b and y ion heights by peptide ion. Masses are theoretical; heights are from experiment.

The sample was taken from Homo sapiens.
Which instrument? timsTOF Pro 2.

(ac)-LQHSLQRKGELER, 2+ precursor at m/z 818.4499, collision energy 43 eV
moz 1090.612; height 999; annotation b9
moz 1033.590; height 409; annotation b8
moz 603.310; height 375; annotation y5
moz 887.506; height 371; annotation y7
moz 546.288; height 287; annotation y4
moz 731.405; height 287; annotation y6
moz 417.246; height 266; annotation y3
moz 1352.739; height 257; annotation y11
moz 905.495; height 202; annotation b7
moz 1015.564; height 164; annotation y8
moz 1332.738; height 55; annotation b11
moz 304.162; height 42; annotation y2

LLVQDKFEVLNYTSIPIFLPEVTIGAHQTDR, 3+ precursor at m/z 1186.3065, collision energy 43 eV
moz 662.336; height 999; annotation y12^2
moz 519.252; height 796; annotation y4
moz 499.754; height 695; annotation y9^2
moz 1061.085; height 695; annotation b18^2
moz 1117.627; height 695; annotation b19^2
moz 1226.612; height 695; annotation y11
moz 1323.665; height 622; annotation y12
moz 931.009; height 550; annotation b16^2
moz 731.901; height 507; annotation b12^2
moz 650.369; height 492; annotation b11^2
moz 897.481; height 434; annotation y16^2
moz 1048.063; height 405; annotation y19^2
moz 997.539; height 376; annotation y18^2
moz 782.424; height 348; annotation b13^2
moz 897.454; height 333; annotation y8
moz 569.329; height 290; annotation b5
moz 1186.616; height 203; annotation y21^2
moz 1436.749; height 174; annotation y13
moz 1185.688; height 145; annotation b10

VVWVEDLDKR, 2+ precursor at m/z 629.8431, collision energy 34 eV
moz 385.223; height 999; annotation b3
moz 775.394; height 333; annotation y6
moz 874.463; height 296; annotation y7
moz 303.214; height 271; annotation y2
moz 1060.542; height 123; annotation y8

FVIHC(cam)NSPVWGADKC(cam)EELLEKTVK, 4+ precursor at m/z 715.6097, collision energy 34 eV
moz 810.419; height 999; annotation y14^2
moz 429.700; height 844; annotation b7^2
moz 620.800; height 715; annotation b10^2
moz 903.459; height 706; annotation y15^2
moz 475.324; height 568; annotation y4
moz 415.771; height 482; annotation y7^2
moz 781.908; height 465; annotation y13^2
moz 649.311; height 456; annotation b11^2
moz 347.229; height 439; annotation y3
moz 952.993; height 405; annotation y16^2
moz 478.226; height 388; annotation b8^2
moz 1240.593; height 370; annotation b10
moz 1054.514; height 353; annotation b9
moz 717.451; height 344; annotation y6
moz 1045.035; height 336; annotation y18^2
moz 858.393; height 284; annotation b7
moz 604.366; height 250; annotation y5
moz 771.361; height 224; annotation b6
moz 1001.519; height 181; annotation y17^2
moz 1102.057; height 103; annotation y19^2
moz 1248.650; height 103; annotation y10
moz 497.287; height 95; annotation b4
moz 830.535; height 95; annotation y7
moz 959.577; height 95; annotation y8
moz 1088.620; height 95; annotation y9
moz 1483.679; height 86; annotation b13
moz 1619.831; height 86; annotation y14

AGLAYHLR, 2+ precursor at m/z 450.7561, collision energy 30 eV
moz 588.325; height 999; annotation y4
moz 659.362; height 389; annotation y5
moz 425.262; height 279; annotation y3
moz 613.309; height 273; annotation b6
moz 313.187; height 268; annotation b4
moz 772.446; height 258; annotation y6
moz 288.203; height 252; annotation y2
moz 829.468; height 237; annotation y7
moz 242.150; height 58; annotation b3

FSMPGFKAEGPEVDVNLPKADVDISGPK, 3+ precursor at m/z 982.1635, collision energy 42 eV
moz 1126.610; height 999; annotation y11
moz 1239.694; height 828; annotation y12
moz 667.291; height 731; annotation b6
moz 726.906; height 731; annotation y14^2
moz 1029.557; height 609; annotation y10
moz 563.809; height 585; annotation y11^2
moz 1075.552; height 317; annotation y21^2

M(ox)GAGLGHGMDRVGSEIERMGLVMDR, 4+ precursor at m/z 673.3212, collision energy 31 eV
moz 674.839; height 999; annotation y11^2
moz 205.064; height 849; annotation b2
moz 553.776; height 799; annotation y9^2
moz 690.360; height 724; annotation y6
moz 276.101; height 674; annotation b3
moz 489.255; height 599; annotation y8^2
moz 610.318; height 587; annotation y10^2
moz 333.123; height 537; annotation b4
moz 446.207; height 462; annotation b5
moz 821.401; height 400; annotation y7
moz 520.255; height 137; annotation y4

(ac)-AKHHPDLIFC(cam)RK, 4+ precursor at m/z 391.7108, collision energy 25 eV
moz 418.744; height 999; annotation y6^2
moz 610.313; height 959; annotation y4
moz 723.397; height 802; annotation y5
moz 303.214; height 697; annotation y2
moz 421.219; height 618; annotation b7^2
moz 463.245; height 605; annotation y3
moz 836.481; height 486; annotation y6
moz 364.677; height 473; annotation b6^2
moz 516.268; height 368; annotation b4
moz 476.258; height 315; annotation y7^2
moz 362.202; height 302; annotation y5^2
moz 951.508; height 302; annotation y7
moz 551.296; height 289; annotation b9^2
moz 1048.561; height 289; annotation y8
moz 841.432; height 263; annotation b7
moz 524.784; height 131; annotation y8^2

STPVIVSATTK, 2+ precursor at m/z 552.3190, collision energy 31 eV
moz 915.551; height 999; annotation y9
moz 719.430; height 960; annotation y7
moz 248.160; height 864; annotation y2
moz 818.498; height 538; annotation y8
moz 286.140; height 461; annotation b3
moz 507.277; height 250; annotation y5
moz 349.208; height 211; annotation y3
moz 420.245; height 211; annotation y4
moz 606.346; height 211; annotation y6